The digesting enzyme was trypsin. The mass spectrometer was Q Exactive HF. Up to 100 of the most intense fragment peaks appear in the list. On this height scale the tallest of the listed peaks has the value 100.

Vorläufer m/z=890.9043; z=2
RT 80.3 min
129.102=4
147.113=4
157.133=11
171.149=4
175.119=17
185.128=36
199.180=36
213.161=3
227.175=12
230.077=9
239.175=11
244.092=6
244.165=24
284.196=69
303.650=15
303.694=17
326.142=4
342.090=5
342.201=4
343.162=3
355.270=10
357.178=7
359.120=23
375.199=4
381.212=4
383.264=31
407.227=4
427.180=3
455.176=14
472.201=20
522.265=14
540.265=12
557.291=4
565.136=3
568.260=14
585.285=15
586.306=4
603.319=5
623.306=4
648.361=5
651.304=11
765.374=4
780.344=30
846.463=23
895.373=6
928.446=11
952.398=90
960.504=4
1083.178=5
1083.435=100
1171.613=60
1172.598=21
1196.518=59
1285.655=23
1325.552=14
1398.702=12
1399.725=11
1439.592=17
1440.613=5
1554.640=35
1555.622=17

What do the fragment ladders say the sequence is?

The precursor's neutral mass is 1779.794 Da, given m/z 890.9043 and charge 2+.

y ions: C-terminus first, starting mass water plus a proton (19.018):
y1 175.119: +156.101 = R
y3 375.199: +200.080 = tentatively A + E, order unknown
y4 522.265: +147.066 = F
y5 651.304: +129.039 = E
y6 780.344: +129.040 = E
y7 895.373: +115.029 = D
y8 952.398: +57.025 = G
y9 1083.435: +131.037 = M
y10 1196.518: +113.083 = L/I
y11 1325.552: +129.034 = E
y12 1439.592: +114.040 = N
MH+ minus the last y ion: 341.21 = a stretch of undetermined residues

Here is the b series, read from the N-terminus and starting from a proton (1.007):
b2 227.175: +226.168 = perhaps L/I + L/I
b3 342.201: +115.026 = D
b5 585.285: +243.084 = tentatively D + Q, or E + N, or G + W, order unknown

Partial sequence: <226.168>DNELMGDEEF<200.080>R. L = Leu or Ile.

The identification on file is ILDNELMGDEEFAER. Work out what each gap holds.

The gap of 226.168 is IL, calculated 226.168.
The gap of 200.080 is AE, calculated 200.080.
Its calculated mass is 1779.799 Da, and the precursor gives 1779.794.

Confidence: almost certain
Fragment assignments:
1083.44,y9
952.40,y8
1196.52,y10
199.18,a2
1554.64,y13
780.34,y6
359.12,internal DNE
472.20,internal LDNE
175.12,y1
1439.59,y12
585.29,b5
522.27,y4
568.26,b5-NH3
1325.55,y11
227.18,b2
651.30,y5
230.08,internal DN
357.18,internal NEL
244.09,internal NE
895.37,y7
375.20,y3
342.20,b3
557.29,a5
343.16,internal LDN
Another precursor seems to contribute: ALVVINPNNPTGALYPK, 2+, precursor 891.00. Ions: y1 147.11, b2 185.13, y2 244.17, b3 284.20, b4 383.26, y3 407.23, y8 846.46, y11 1171.61, y12 1285.66